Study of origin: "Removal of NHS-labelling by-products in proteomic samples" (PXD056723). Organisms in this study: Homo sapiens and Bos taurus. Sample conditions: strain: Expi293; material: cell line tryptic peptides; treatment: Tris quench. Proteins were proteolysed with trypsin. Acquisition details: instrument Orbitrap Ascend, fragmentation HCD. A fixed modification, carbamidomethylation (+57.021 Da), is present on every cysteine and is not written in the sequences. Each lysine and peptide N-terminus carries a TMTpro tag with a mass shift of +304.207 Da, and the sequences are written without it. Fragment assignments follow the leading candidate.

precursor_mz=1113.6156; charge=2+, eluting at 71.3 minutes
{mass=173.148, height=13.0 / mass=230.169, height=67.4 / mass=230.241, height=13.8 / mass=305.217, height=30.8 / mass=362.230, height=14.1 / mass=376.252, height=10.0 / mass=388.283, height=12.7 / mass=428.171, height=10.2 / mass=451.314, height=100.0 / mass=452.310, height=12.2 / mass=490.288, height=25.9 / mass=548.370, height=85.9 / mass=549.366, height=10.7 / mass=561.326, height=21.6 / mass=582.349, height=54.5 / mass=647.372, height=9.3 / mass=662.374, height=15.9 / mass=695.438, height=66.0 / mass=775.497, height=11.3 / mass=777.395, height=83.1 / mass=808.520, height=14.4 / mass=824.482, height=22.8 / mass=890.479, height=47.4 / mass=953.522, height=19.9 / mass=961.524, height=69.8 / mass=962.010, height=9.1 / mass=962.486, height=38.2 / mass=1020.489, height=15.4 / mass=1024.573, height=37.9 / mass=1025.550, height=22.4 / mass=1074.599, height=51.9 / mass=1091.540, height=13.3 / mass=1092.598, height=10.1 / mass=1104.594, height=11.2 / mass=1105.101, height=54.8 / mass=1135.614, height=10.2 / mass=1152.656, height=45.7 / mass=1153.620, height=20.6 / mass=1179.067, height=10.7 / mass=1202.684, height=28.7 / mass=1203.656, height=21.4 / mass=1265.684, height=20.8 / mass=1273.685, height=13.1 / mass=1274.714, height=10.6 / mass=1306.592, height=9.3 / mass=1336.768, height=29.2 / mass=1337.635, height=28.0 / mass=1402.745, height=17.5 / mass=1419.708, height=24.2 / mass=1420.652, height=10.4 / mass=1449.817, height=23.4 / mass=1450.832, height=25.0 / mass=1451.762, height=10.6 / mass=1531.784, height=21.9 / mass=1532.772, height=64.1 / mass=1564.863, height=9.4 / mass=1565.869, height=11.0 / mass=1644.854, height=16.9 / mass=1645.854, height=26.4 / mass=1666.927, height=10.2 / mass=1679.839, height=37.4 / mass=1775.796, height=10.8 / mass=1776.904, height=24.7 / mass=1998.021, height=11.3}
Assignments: [(451.314, "y1"), (582.349, "y2"), (695.438, "y3"), (824.482, "y4"), (953.522, "y5"), (1024.573, "y6"), (1265.684, "y8"), (1336.768, "y9"), (1449.817, "y10"), (1564.863, "y11"), (362.230, "b1"), (490.288, "b2"), (561.326, "b3"), (662.374, "b4"), (777.395, "b5"), (890.479, "b6"), (961.524, "b7"), (1074.599, "b8"), (1202.684, "b9"), (1273.685, "b10"), (1402.745, "b11"), (1531.784, "b12"), (1644.854, "b13"), (1135.614, "y7-NH3"), (1104.594, "precursor-H2O 2+"), (1105.101, "precursor-NH3 2+"), (1450.832, "y10 13C"), (1565.869, "y11 13C"), (1645.854, "b13 13C")]
Possible peptides:
* GQATDIAIQAEEIMK [0.99]
PTMs: only the fixed ones | Elemental formula: C84[13C]14H166N20[15N]4O31S | Theoretical neutral mass: 2225.2223 Da | Error: -2.5 ppm | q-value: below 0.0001 | Order taken from the database: none